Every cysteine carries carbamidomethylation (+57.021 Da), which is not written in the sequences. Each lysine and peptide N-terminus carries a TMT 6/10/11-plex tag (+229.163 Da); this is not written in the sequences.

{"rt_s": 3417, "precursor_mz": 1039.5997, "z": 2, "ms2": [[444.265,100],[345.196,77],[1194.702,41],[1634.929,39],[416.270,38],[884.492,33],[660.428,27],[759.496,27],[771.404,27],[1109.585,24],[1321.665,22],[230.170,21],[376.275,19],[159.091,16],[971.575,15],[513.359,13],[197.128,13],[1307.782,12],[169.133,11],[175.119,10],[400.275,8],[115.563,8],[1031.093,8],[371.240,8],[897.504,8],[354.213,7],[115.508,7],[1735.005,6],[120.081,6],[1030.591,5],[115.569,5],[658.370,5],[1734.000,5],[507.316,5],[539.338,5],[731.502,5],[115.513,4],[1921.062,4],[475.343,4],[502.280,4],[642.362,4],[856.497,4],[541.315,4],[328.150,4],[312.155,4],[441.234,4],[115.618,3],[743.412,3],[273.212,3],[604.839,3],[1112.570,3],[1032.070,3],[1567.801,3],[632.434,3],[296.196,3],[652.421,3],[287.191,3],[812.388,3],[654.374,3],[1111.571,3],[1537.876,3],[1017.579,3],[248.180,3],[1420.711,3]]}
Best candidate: DVPTELPGGLVLGVMPVR - very strong, 99%
Modified residues: only the fixed ones
Calculated monoisotopic mass: 2077.1808 Da
Share of listed intensity explained: 64%
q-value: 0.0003
Precursor neutral mass: 2077.185 Da
Order not fixed by the main ion series: P7-L12, G13-V14, P16-V17
Matched peaks: internal VP-CO (169.133) | y1 (175.119) | internal VP (197.128) | tag ion (230.170) | internal PTE (328.150) | b1 (345.196) | y3-NH3 (354.213) | y3 (371.240) | a2 (416.270) | internal PTEL (441.234) | b2 (444.265) | y4 (502.280) | b3 (541.315) | b4 (642.362) | y6 (658.370) | a5 (743.412) | b5 (771.404) | a6 (856.497) | b6 (884.492) | prec-H2O 2+ (1030.591) | prec-H2O 2+ 13C (1031.093) | y12 (1194.702) | y13 (1307.782) | y15 (1537.876) | y16 (1634.929) | y17 (1734.000) | y17 13C (1735.005)

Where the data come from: Sample: Oceanidesulfovibrio marinus. Sample conditions: run type: fraction series; strain: CS1; material: cells. Digestion enzyme: trypsin. Spectra were recorded on Q Exactive Plus using HCD fragmentation.